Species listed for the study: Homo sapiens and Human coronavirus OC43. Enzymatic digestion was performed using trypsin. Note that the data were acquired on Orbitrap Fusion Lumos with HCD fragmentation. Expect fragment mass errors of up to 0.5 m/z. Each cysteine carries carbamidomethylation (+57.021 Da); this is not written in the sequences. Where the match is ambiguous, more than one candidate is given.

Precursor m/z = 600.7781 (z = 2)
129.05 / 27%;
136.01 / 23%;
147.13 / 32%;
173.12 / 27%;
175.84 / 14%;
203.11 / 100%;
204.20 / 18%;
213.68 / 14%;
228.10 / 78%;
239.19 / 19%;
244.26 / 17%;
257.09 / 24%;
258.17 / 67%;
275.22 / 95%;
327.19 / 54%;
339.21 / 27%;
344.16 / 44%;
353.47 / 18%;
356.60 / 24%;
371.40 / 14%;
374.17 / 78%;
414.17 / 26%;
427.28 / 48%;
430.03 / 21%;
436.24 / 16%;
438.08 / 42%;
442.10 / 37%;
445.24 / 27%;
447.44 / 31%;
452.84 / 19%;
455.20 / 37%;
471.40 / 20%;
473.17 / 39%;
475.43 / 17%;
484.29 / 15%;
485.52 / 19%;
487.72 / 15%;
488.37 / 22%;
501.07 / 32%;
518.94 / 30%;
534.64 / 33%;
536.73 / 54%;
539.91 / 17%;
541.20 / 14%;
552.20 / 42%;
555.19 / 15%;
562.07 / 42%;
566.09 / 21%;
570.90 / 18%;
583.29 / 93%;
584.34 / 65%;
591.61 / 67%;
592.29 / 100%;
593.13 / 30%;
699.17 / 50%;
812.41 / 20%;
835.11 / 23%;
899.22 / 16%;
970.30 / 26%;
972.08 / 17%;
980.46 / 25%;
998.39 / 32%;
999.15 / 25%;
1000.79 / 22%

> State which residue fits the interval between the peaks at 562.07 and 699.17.
The gap amounts to 137.10; the matching residue is histidine (H) at residue mass 137.06.

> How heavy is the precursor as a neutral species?
Taking the proton mass 1.00728 off the m/z and then multiplying by 2 gives 1199.542 Da.

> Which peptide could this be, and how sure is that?
EATSLHDANDK - 99%

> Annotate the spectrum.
{"y1-H2O": 129.05, "y1": 147.13, "a2": 173.12, "b5-H2O": 484.29, "y9^2+": 501.07, "y5": 562.07, "precursor-H2O^2+": 591.61, "y6": 699.17, "y7": 812.41, "y8": 899.22}